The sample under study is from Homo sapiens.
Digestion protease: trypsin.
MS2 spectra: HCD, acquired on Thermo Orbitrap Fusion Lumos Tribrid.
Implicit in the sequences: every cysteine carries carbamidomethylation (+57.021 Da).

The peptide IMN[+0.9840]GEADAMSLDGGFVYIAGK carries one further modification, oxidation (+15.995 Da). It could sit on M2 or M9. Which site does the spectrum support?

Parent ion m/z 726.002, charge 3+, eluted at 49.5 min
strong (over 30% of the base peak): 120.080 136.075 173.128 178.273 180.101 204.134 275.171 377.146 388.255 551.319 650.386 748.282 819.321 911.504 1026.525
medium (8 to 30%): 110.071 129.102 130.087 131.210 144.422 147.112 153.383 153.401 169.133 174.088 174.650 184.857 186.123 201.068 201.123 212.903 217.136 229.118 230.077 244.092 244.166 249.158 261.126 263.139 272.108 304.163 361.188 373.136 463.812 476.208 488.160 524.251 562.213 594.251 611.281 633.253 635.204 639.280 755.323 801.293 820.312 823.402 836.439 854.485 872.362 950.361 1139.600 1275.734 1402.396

Site = M2; peptide = IM[+15.9949]N[+0.9840]GEADAMSLDGGFVYIAGK. Ion(s) b5 at 562.213, b7 at 748.282 and b8 at 819.321: match for M2, no match for M9.

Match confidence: 0.95
Marked peaks:
imm F 120.080
y1-H2O 129.102
y1-NH3 130.087
imm Y 136.075
y1 147.112
SL-CO internal 173.128
y2-H2O 186.123
SL internal 201.123
y2 204.134
LD internal 229.118
DGG internal 230.077
b2 261.126
VY internal 263.139
y3 275.171
GFV internal 304.163
GGFV internal 361.188
N[+0.9840]GEA internal 373.136
DGGF internal 377.146
y4 388.255
y5 551.319
b5 562.213
b6 633.253
y6 650.386
b7 748.282
b8-CH4SO 755.323
b8 819.321
y8 854.485
y9 911.504
b9 950.361
y10 1026.525
y11 1139.600